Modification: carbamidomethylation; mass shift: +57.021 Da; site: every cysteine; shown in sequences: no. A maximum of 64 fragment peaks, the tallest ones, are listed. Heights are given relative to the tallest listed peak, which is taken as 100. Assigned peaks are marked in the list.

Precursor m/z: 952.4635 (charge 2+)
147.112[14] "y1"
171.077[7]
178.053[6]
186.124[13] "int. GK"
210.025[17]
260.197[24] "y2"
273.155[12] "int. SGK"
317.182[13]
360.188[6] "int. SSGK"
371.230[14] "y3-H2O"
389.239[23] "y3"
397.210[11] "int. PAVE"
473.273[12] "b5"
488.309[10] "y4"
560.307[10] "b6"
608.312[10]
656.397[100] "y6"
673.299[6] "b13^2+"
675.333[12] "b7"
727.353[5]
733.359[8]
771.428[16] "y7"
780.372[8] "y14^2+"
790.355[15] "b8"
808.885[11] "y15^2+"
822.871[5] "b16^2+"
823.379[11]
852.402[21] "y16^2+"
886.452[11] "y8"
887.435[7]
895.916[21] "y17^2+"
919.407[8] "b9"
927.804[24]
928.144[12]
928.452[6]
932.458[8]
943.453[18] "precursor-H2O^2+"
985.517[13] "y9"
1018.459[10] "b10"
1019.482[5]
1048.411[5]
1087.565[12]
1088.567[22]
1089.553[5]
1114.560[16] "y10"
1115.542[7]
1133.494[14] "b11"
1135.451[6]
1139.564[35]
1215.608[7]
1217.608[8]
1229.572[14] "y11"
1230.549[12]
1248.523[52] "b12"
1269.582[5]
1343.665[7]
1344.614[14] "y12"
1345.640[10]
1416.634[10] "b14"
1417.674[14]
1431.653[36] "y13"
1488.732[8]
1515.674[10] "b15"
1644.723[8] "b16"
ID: ISSGKSDDEVDDPAVELK (confidence 99%)
Intensity explained: 66%; Protein: Collagen alpha-3(VI) chain (COL6A3, P12111); Location: 1343-1360; Protein's organism: Homo sapiens; Measured neutral mass: 1902.912 Da; Order not shown by the fragments: none

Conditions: Sample: Homo sapiens. Conditions of this sample: material: lung tissue; clinical group: adjacent non-malignant lung tissue; method: nanoLC-MS/MS, Q Exactive Plus, data-dependent, label-free. Tandem mass spectra were obtained by HCD.